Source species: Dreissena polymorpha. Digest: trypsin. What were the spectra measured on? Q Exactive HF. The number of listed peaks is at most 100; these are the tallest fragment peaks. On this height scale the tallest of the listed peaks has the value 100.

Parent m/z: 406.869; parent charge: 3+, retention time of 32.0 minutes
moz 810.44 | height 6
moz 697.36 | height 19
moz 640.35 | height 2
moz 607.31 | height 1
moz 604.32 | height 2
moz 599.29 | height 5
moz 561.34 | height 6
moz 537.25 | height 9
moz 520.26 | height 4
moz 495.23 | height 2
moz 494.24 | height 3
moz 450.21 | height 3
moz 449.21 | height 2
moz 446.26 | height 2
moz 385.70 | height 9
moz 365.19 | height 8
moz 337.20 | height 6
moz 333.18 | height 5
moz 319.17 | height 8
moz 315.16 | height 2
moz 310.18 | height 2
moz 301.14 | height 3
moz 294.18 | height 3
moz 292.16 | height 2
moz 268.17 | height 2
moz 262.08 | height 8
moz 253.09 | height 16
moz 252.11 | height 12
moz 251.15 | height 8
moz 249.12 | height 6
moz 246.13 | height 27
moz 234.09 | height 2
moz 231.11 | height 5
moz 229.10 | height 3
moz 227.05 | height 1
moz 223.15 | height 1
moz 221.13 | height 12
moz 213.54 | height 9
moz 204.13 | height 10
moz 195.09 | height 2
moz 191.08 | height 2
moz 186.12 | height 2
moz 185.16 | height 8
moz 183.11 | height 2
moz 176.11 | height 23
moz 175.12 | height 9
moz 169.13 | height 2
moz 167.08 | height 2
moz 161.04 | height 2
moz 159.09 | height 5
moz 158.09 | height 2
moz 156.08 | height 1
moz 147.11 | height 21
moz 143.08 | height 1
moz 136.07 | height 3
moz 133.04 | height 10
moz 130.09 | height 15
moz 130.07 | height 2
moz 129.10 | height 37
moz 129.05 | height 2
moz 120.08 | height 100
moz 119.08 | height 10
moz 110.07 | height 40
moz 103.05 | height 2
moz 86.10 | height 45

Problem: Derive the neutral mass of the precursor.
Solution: 1217.585 Da, from (m/z − 1.00728) × 3.

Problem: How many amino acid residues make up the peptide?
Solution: The peptide is 11 residues long.

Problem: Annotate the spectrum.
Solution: y_1 at 147.11 | y_2 at 204.13 | y_3 at 333.18 | y_4 at 446.26 | y_5(2+) at 292.16 | y_6 at 640.35 | y_7 at 697.36 | y_8 at 810.44 | b_2 at 249.12 | y_1-H2O at 129.10 | y_1-NH3 at 130.09 | y_2-H2O at 186.12 | y_3-H2O at 315.16 | b_2-H2O at 231.11 | a_2 at 221.13 | int GH at 195.09 | int HI-CO at 223.15 | int TC[+57.0215]-CO at 234.09 | int HI at 251.15 | int GGH at 252.11 | int TC[+57.0215] at 262.08 | int IGGH at 365.19 | imm L/I at 86.10 | imm H at 110.07 | imm F at 120.08 | imm C(cam) at 133.04

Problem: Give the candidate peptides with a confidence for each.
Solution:
#1 FTC[+57.0215]IGGHIEGK (confidence 99%)

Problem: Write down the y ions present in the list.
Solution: y1, y2, y3, y4, y5, y6, y7 and y8.

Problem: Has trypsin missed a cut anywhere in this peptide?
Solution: No missed cleavages.

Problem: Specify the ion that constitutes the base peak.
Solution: It is imm F at m/z 120.08: the immonium ion of phenylalanine.

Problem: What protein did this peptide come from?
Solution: Uncharacterized protein (DPMN_122179, A0A9D4GP61), residues 167 to 177; it is shared, with other genes numbering 1.